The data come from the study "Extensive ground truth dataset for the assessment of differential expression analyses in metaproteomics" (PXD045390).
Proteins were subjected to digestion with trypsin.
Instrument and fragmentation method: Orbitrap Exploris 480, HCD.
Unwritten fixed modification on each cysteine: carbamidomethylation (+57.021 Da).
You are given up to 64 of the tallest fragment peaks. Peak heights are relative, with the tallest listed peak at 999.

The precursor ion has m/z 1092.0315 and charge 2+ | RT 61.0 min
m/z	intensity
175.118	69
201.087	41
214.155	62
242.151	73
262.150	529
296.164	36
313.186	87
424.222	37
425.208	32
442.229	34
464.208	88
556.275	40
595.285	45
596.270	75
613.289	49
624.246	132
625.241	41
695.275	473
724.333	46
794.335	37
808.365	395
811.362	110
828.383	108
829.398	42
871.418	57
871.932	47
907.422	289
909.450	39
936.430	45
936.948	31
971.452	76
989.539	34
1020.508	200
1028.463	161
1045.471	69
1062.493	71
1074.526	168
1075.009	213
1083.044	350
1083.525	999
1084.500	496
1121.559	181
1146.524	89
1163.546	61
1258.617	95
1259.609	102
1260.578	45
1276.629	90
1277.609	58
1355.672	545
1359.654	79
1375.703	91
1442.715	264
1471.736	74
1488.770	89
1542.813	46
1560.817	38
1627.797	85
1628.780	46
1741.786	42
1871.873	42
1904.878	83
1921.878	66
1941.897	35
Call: QLAENGQSPHTLVIACSDSR 99%
Modified residues: only the fixed ones; Elemental formula: C89H147N29O33S; Theoretical neutral mass: 2182.0437 Da; Mass error: +2.2 ppm; Share of listed intensity explained: 80%; Cleavages seen: 17 of 19; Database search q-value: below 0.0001; Order taken from the database: Q1-L2, S17-D18
Fragment matches: 175.118 = y1, 262.150 = y2, 464.208 = y4, 624.246 = y5, 695.275 = y6, 808.365 = y7, 907.422 = y8, 1020.508 = y9, 1121.559 = y10, 1258.617 = y11, 1355.672 = y12, 1442.715 = y13, 1627.797 = y15, 871.418 = y16++, 1941.897 = y18, 971.452 = y18++, 242.151 = b2, 313.186 = b3, 442.229 = b4, 556.275 = b5, 613.289 = b6, 828.383 = b8, 1062.493 = b10, 1163.546 = b11, 1276.629 = b12, 1375.703 = b13, 1488.770 = b14, 1921.878 = b18, 296.164 = b3-NH3, 424.222 = b4-H2O, 425.208 = b4-NH3, 595.285 = b6-H2O, 596.270 = b6-NH3, 724.333 = b7-NH3, 811.362 = b8-NH3, 1045.471 = b10-NH3, 1146.524 = b11-NH3, 1259.609 = b12-NH3, 1471.736 = b14-NH3, 1542.813 = b15-NH3, 1904.878 = b18-NH3, 214.155 = a2, 1083.044 = precursor-H2O++, 1083.525 = precursor-NH3++, 201.087 = int. AE